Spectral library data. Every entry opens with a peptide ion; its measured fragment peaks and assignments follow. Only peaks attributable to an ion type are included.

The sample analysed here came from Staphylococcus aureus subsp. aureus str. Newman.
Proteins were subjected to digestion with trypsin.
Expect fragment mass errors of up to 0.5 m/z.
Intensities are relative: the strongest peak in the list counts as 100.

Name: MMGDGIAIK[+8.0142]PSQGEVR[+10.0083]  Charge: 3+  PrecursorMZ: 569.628
235.07	4	a2
263.10	3	b2
435.21	2	b4
516.21	3	y9 2+
551.68	22	y10 2+
605.37	3	b6
636.80	10	y12 2+
694.41	4	y13 2+
723.01	100	y14 2+
782.41	5	y7
788.47	40	y15 2+
Assignment confidence: confident, 99%